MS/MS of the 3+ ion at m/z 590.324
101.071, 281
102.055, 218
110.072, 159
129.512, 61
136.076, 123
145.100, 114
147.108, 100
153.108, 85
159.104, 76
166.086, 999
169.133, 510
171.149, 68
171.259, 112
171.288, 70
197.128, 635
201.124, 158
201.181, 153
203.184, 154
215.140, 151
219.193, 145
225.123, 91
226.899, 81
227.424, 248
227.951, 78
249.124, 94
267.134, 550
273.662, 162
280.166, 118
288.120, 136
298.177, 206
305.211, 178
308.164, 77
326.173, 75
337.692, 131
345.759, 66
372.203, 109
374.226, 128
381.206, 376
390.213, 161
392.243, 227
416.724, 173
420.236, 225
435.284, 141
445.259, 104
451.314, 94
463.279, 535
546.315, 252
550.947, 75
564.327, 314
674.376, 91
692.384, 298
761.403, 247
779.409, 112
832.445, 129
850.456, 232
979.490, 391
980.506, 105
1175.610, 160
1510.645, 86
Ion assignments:
y1 166.086
y2 267.134
b1 392.243
b2 463.279
b3 564.327
b4 692.384
b5 779.409
b6 850.456
b7 979.490
y2-18 249.124
b3-18 546.315
b4-18 674.376
b5-18 761.403
b6-18 832.445
b9-18 1175.610
a2 435.284
int. PV-28 169.133
int. PV 197.128
int. VT 201.124
int. IT 215.140
int. PVT-18 280.166
int. SAE 288.120
int. PVT 298.177
immonium Q 101.071
immonium E 102.055
cleaved tag 305.211
Candidate peptides:
- [iTRAQ8plex]-SATQSAEITIPVTF, probability 0.99
Matched intensity: 64% | Bonds covered: 9 of 13 | Measured neutral mass: 1767.950 Da

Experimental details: Species: Capra hircus. Peptides were generated by digestion with trypsin. The data come from Q Exactive HF.